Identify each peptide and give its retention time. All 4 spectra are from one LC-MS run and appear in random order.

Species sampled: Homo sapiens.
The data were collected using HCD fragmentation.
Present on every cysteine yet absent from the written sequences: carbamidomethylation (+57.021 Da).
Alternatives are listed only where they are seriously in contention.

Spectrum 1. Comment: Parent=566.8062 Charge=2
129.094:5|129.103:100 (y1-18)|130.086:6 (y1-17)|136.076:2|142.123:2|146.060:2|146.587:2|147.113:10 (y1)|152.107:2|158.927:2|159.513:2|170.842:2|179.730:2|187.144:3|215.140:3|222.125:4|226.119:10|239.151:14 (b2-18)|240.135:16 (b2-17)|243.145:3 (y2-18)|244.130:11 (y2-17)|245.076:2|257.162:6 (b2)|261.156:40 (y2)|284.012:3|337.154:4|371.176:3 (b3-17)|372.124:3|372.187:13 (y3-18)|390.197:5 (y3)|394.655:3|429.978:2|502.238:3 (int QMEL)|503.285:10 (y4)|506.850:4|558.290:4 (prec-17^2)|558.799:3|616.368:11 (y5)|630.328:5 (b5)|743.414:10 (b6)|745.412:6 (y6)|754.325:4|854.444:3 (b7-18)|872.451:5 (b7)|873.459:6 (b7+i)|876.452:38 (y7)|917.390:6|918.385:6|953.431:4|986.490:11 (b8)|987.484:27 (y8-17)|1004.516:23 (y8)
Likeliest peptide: KQMELLENK, probability 99%
Retention time: 31.3 min

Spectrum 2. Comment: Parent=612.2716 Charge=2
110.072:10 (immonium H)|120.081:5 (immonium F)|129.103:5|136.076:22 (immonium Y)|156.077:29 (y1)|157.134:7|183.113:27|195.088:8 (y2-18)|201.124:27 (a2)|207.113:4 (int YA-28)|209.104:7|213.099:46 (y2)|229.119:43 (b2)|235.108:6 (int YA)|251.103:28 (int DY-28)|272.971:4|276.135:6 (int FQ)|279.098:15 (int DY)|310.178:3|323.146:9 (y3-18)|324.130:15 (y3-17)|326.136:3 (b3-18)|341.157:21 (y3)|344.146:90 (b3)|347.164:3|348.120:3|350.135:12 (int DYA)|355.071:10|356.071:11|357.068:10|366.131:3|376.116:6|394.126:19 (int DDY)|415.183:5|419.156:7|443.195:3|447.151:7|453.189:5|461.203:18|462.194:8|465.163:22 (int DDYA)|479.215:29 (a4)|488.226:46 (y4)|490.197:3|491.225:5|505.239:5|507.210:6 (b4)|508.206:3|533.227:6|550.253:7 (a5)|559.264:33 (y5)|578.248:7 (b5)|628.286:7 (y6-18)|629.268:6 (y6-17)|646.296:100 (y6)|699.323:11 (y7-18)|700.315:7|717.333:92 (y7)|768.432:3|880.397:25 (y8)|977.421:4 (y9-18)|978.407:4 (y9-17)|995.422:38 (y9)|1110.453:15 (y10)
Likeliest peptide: LDDYASAFQGH, probability 99%
Retention time: 37.5 min

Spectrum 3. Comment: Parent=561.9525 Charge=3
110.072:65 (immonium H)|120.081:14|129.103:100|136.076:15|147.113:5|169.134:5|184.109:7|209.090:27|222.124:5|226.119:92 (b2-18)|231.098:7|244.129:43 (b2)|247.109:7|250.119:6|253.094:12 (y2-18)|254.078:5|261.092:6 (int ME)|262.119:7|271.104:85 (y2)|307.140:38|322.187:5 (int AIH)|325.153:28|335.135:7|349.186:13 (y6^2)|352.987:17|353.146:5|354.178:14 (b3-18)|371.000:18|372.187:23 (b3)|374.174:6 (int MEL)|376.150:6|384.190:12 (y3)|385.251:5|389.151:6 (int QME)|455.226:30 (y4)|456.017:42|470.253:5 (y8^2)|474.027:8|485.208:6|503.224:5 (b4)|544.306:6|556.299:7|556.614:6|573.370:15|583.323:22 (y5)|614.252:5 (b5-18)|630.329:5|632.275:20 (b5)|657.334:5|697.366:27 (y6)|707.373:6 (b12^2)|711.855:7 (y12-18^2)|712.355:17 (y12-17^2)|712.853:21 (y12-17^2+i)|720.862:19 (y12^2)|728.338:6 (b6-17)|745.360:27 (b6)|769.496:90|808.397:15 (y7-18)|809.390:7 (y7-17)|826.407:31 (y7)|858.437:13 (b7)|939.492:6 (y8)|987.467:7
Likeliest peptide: DKQMELLENKAIHD, probability 99%
Retention time: 36.4 min

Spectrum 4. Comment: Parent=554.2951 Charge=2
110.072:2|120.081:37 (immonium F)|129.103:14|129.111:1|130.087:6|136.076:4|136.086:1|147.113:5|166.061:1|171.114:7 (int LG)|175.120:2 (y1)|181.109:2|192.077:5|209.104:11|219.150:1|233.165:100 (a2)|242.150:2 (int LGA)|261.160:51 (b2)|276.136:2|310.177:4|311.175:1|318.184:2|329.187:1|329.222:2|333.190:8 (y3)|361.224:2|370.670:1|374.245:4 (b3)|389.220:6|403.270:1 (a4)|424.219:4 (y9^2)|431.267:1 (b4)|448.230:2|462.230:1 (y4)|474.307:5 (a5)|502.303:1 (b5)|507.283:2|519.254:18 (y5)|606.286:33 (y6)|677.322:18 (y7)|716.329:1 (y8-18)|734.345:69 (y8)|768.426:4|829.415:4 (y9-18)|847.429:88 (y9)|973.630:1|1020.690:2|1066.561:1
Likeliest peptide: FILGASGETGR, probability 99%
Retention time: 42.0 min